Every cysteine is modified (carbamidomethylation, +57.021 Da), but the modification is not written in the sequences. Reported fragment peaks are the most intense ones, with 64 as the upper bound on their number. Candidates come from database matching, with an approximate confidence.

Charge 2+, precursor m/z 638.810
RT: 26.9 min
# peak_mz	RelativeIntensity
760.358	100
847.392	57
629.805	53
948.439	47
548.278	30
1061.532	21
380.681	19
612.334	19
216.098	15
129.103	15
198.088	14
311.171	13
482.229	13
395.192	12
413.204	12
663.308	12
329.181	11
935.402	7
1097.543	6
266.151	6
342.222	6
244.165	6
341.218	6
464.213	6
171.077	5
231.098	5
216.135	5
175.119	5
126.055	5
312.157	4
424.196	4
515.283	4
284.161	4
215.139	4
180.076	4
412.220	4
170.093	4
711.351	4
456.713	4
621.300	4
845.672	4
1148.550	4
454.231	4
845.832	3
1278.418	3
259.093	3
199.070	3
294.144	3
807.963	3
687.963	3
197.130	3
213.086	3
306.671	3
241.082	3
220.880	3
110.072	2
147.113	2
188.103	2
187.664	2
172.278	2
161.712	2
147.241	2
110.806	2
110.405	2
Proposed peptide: QSLTSPDSQSAR
Conf.: almost certain
Runners-up: none
Mods: none | Molecular formula: C50H85N17O22 | Backbone bonds with an ion: 8 of 11 | Protein match: Probable E3 ubiquitin-protein ligase HERC1 (HERC1, Q15751) | Position in protein: 2719-2730 | Precursor neutral mass: 1275.605 Da
Fragment assignments: y1 175.119; y5 548.278; y6 663.308; y7 760.358; y7^2 380.681; y8 847.392; y8^2 424.196; y9 948.439; y10 1061.532; y11 1148.550; b2 216.098; b3 329.181; b2-18 198.088; b2-17 199.070; b3-18 311.171; b3-17 312.157; b4-18 412.220; b4-17 413.204; a2 188.103; p-18^2 629.805; int LT-18 197.130; int PD 213.086; int LT 215.139

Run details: Sample source (organism): Homo sapiens. Proteolytic enzyme: trypsin. Ions fragmented via HCD.